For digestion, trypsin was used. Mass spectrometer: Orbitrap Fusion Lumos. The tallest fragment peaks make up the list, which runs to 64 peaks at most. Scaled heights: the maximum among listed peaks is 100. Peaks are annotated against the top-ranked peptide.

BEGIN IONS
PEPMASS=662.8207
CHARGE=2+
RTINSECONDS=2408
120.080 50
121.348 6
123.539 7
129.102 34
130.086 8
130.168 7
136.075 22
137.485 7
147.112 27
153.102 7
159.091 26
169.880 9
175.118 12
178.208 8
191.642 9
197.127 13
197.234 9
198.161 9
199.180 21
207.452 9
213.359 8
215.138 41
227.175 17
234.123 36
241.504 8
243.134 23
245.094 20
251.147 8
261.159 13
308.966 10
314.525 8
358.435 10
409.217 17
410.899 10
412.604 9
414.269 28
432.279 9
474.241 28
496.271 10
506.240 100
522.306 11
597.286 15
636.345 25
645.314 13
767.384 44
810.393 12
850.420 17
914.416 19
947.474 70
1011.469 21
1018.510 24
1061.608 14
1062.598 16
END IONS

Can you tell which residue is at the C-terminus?
R = arginine.

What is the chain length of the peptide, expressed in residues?
11 residues in total.

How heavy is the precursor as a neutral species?
Take the m/z, subtract 1.00728, multiply what remains by 2, and you get 1323.627 Da.

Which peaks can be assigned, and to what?
175.118 y1 +R | 409.217 y3 +SF | 522.306 y4 +I | 636.345 y5 +N | 767.384 y6 +M | 914.416 y7 +M(ox) | 1011.469 y8 +P | 506.240 y8^2+ | 243.134 b2 +EI | 850.420 y7-CH4SO | 947.474 y8-CH4SO | 474.241 y8-CH4SO^2+ | 1018.510 y9-CH4SO | 215.138 a2 | 120.080 F immonium

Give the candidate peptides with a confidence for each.
EIAPM(ox)MNISFR
Reliability: secure

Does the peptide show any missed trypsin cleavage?
No, none.

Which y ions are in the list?
y1, y3, y4, y5, y6, y7 and y8.

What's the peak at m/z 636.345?
m/z 636.345 corresponds to y5, i.e. the last 5 residues (NISFR), charge 1+.

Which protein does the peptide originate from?
Response regulator receiver protein (Fjoh_3526, A5FE22), residues 883 to 893.